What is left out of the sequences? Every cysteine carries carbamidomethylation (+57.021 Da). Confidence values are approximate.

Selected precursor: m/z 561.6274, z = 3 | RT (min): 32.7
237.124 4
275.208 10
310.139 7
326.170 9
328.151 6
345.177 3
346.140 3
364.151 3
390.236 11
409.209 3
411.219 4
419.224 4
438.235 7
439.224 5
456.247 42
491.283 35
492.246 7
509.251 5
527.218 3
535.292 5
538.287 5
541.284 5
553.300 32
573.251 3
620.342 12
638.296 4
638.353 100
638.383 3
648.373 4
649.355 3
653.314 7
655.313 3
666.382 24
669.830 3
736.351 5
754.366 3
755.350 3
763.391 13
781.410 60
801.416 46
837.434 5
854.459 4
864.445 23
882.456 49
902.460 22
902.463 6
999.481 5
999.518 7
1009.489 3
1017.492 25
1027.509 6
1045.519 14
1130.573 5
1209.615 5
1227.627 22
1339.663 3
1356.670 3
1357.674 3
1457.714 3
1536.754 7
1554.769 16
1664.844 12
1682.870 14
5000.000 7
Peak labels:
m/z 275.208: y2 +KK
m/z 390.236: y3 +D
m/z 491.283: y4 +T
m/z 638.353: y5 +F
m/z 801.416: y6 +Y
m/z 902.463: y7 +T
m/z 1017.492: y8 +D
m/z 509.251: y8++
m/z 1130.573: y9 +L
m/z 1227.627: y10 +P
m/z 1356.670: y11 +E
m/z 1457.714: y12 +T
m/z 1554.769: y13 +P
m/z 456.247: b4
m/z 553.300: b5 +P
m/z 666.382: b6 +L
m/z 781.410: b7 +D
m/z 882.456: b8 +T
m/z 1045.519: b9 +Y
m/z 1536.754: b13
m/z 620.342: y5-H2O
m/z 999.481: y8-H2O
m/z 1209.615: y10-H2O
m/z 669.830: y11-H2O++
m/z 438.235: b4-H2O
m/z 439.224: b4-NH3
m/z 535.292: b5-H2O
m/z 648.373: b6-H2O
m/z 649.355: b6-NH3
m/z 864.445: b8-H2O
m/z 1027.509: b9-H2O
m/z 638.383: a6
m/z 854.459: a8
m/z 1682.870: precursor
m/z 310.139: internal-PTE-H2O
m/z 326.170: internal-PLD
m/z 328.151: internal-PTE
m/z 345.177: internal-TDK
m/z 346.140: internal-FTD-H2O
m/z 364.151: internal-FTD
m/z 492.246: internal-FTDK
m/z 527.218: internal-DTYF
m/z 538.287: internal-PTEPL
m/z 653.314: internal-PTEPLD
m/z 1357.674: y11 iso1
Sequence: KPTEPLDTYFTDKK (secure, 99%)
Modifications: none
Precursor mass error: +2.4 ppm
Explained intensity: 85%
Bonds covered: 13 of 13
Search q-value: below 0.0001
Neutral mass: 1681.860 Da
Residues the ladder does not order: none

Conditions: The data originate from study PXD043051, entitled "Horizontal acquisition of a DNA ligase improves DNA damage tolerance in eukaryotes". Biological source: Adineta vaga. Sample conditions: material: whole animal soluble protein extract. Enzymatic digestion was performed using trypsin. The instrument was timsTOF Pro.